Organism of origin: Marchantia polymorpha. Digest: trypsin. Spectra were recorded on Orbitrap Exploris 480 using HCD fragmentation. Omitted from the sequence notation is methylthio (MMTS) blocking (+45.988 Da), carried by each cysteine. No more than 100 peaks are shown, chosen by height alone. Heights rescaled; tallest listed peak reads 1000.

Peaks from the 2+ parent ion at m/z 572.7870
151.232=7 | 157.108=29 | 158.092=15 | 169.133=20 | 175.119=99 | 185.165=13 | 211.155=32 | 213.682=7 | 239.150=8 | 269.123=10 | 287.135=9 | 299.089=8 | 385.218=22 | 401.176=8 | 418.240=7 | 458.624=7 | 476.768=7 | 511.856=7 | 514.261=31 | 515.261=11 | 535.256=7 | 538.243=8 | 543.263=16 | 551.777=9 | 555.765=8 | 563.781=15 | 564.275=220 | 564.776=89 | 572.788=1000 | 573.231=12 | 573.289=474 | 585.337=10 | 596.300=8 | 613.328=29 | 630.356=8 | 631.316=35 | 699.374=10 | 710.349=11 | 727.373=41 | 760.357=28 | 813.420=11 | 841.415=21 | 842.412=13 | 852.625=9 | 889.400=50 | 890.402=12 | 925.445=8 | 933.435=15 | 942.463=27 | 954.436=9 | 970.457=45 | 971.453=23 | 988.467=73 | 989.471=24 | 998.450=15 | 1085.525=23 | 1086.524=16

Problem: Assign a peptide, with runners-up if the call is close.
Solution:
#1 RVEEVNNER (99%)

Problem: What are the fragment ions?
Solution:
  572.788 precursor++
  573.289 precursor++ isotope
  564.275 precursor-NH3++
  175.119 y1
  564.776 precursor-NH3++ isotope
  988.467 y8
  889.400 y7
  970.457 b8
  727.373 b6
  631.316 y5
  514.261 b4
  613.328 b5
  157.108 y1-H2O
  760.357 y6
  942.463 a8
  989.471 y8 isotope
  971.453 b8 isotope
  385.218 b3
  841.415 b7
  563.781 precursor-H2O++
  158.092 y1-NH3
  842.412 b7 isotope
  890.402 y7 isotope
  813.420 a7
  710.349 b6-NH3
  515.261 b4 isotope
  699.374 a6
  585.337 a5
  287.135 y2-NH3
  401.176 y3-NH3
  596.300 b5-NH3
  239.150 b2-NH3

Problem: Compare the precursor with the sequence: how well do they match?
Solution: The deviation from the calculated m/z of 572.7889 is -3.3 ppm.